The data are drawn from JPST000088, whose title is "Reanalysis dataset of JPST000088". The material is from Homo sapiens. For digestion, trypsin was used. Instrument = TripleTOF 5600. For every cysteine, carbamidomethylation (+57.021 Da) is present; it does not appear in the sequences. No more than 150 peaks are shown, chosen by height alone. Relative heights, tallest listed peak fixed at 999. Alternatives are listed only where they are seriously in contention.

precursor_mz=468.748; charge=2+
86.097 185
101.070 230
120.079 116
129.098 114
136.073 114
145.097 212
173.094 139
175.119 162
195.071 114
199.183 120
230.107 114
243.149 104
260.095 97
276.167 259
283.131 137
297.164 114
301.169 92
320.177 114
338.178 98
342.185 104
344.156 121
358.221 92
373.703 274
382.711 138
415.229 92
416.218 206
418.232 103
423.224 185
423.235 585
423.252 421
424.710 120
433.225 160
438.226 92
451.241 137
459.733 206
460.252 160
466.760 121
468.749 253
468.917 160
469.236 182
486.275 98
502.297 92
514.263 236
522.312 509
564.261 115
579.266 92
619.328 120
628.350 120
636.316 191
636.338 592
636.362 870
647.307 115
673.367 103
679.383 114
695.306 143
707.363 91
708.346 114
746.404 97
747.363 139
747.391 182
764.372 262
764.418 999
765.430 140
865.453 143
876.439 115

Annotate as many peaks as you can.
101.07 -> imm(Q) | 120.08 -> imm(F) | 145.10 -> a2 | 173.09 -> b2 | 175.12 -> y1 | 276.17 -> y2 | 344.16 -> internal-TQN | 373.70 -> y6-H2O²⁺ | 382.71 -> y6²⁺ | 423.24 -> y3 | 424.71 -> y7-NH3²⁺ | 433.23 -> y7²⁺ | 468.75 -> precursor²⁺ | 514.26 -> b5 | 522.31 -> y4 | 619.33 -> y5-NH3 | 636.34 -> y5 | 746.40 -> y6-H2O | 747.39 -> y6-NH3 | 764.42 -> y6 | 865.45 -> y7

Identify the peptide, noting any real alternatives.
ATQNVFTR - 99%